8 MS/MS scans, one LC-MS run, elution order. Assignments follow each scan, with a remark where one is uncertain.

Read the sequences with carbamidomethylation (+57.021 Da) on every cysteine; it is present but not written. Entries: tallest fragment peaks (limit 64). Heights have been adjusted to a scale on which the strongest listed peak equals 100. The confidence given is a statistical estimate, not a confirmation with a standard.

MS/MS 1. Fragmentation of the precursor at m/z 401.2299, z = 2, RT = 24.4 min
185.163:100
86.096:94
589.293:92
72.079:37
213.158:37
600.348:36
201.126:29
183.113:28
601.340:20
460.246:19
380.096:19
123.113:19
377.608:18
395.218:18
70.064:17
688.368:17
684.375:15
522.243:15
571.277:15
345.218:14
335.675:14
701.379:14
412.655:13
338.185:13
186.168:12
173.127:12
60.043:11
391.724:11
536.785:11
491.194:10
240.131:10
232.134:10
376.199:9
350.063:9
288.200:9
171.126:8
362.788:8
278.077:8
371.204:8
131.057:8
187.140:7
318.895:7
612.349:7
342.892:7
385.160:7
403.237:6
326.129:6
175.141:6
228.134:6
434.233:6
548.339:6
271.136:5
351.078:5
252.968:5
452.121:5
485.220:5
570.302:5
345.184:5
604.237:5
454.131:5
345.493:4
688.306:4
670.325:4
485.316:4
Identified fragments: 288.200 [y(2)], 345.218 [y(3)], 460.246 [y(4)], 589.293 [y(5)], 688.368 [y(6)], 213.158 [b(2)], 571.277 [y(5)-H2O], 335.675 [y(6)-H2O++], 185.163 [a(2)], 72.079 [imm V], 86.096 [imm L/I], 186.168 [a(2) iso1]
Possible sequences:
* LVEDGIR (75%)

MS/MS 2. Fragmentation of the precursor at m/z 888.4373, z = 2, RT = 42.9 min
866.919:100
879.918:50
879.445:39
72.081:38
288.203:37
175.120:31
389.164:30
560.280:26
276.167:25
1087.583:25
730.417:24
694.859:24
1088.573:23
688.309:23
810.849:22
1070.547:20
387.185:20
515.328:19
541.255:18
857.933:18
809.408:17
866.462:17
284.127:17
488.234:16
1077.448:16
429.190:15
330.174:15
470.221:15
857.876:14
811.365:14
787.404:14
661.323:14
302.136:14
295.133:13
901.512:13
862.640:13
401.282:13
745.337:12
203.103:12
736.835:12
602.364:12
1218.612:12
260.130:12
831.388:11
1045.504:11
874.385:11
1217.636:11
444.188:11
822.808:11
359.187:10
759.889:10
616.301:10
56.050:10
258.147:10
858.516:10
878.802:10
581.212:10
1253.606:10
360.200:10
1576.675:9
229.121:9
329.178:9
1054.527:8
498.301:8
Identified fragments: 175.120 [y(1)], 809.408 [y(13)++], 258.147 [b(3)], 359.187 [b(4)], 488.234 [b(5)], 470.221 [b(5)-H2O], 879.918 [precursor-NH3++], 72.081 [imm V]
Possible sequences:
* ASVTENRVYEEEPPR (25%)

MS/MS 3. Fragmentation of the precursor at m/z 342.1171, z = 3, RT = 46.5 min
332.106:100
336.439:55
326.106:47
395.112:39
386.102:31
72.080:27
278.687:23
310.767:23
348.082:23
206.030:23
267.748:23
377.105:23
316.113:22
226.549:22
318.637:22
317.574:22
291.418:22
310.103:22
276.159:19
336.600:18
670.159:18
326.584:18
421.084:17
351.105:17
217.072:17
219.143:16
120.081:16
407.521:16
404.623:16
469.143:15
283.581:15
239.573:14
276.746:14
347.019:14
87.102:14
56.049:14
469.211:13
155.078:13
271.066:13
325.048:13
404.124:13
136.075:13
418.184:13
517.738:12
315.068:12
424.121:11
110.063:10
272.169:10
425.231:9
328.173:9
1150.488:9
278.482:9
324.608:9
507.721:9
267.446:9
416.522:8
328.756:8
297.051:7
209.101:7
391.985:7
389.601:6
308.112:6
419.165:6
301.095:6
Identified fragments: none made
Possible sequences: unidentified

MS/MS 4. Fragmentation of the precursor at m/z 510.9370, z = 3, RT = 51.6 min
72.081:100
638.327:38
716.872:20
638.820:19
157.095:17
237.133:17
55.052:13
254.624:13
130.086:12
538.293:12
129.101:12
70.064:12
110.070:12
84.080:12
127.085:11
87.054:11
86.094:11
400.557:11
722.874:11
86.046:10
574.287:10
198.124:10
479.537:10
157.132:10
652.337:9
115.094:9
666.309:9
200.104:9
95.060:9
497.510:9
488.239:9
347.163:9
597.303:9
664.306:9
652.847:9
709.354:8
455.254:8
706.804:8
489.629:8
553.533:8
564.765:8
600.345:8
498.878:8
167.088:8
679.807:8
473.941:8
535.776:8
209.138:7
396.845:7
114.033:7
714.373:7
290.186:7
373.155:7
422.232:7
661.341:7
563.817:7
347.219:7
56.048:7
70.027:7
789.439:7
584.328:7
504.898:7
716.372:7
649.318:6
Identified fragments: none made
Possible sequences: unknown

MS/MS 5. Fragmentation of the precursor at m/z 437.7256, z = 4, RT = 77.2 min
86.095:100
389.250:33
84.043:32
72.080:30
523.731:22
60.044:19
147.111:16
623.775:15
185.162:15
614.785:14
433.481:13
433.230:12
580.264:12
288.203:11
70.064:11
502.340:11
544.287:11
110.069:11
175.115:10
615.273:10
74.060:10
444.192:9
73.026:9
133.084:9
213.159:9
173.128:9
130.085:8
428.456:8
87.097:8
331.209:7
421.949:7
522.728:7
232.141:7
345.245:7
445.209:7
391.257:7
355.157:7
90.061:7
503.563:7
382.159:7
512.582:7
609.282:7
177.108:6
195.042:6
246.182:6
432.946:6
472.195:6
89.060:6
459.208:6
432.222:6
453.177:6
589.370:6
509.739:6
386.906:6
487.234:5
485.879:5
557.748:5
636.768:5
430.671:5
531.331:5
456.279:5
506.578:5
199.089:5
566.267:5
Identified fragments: none made
Possible sequences: unassigned

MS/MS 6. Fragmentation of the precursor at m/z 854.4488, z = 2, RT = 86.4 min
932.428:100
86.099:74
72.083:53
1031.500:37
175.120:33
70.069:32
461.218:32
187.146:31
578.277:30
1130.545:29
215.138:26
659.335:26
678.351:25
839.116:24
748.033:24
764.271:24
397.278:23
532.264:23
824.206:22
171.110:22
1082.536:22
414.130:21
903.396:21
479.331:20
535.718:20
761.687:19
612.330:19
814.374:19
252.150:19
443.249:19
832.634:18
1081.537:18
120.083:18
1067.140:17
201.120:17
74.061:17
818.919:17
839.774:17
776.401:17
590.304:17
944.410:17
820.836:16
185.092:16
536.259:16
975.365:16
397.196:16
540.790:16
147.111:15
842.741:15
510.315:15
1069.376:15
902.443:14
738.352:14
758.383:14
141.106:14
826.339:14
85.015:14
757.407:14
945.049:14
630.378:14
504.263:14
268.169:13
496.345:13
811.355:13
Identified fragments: none made
Possible sequences: not identified

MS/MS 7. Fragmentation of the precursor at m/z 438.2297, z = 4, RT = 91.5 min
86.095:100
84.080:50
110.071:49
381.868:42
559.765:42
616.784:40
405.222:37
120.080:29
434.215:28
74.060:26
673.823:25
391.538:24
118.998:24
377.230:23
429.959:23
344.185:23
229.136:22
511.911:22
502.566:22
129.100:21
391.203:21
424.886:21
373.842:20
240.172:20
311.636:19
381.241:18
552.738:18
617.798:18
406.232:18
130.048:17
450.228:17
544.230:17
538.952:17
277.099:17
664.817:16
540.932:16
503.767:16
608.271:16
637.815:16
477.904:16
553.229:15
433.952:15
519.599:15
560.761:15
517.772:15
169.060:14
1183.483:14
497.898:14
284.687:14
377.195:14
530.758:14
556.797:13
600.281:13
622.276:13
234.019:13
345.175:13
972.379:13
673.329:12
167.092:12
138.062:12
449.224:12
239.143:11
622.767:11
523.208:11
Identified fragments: none made
Possible sequences: unknown

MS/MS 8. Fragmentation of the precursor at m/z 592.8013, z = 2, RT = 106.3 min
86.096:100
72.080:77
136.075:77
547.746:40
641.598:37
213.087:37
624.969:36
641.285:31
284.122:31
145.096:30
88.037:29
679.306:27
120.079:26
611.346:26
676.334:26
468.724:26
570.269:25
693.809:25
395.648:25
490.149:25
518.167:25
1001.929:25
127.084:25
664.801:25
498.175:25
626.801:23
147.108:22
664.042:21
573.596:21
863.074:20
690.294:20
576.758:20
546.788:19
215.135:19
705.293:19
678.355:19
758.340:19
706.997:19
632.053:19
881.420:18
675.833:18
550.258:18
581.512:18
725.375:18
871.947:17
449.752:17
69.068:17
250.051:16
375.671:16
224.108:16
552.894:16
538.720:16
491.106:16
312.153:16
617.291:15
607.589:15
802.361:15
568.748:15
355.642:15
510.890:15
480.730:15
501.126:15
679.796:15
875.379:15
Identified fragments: none made
Possible sequences: unidentified

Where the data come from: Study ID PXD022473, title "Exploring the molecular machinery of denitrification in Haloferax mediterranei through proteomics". Taxonomy: Haloferax mediterranei ATCC 33500. Membrane pellet solubilised with Triton X-100, enriched by DEAE-Sepharose then Q-Sepharose; TCA precipitation, reduction, alkylation, trypsin in-solution digestion, C18 desalting; Agilent 1290 LC with AdvanceBio peptide mapping column, 6550 QTOF, positive ESI, Auto MS/MS top 20. Conditions of this sample: strain: R-4 (ATCC 33500); material: membrane fraction (detergent micelles); genotype: wild type; treatment: anaerobic with 50 mM nitrate (denitrifying); time: 6 days anaerobic incubation; medium: 20% salt water with 0.5% yeast extract; extract: Triton X-100 solubilised membrane proteins; method: reversed-phase peptide LC, positive ESI QTOF, Auto MS/MS. Cleaved with trypsin. Fragmentation method: CID.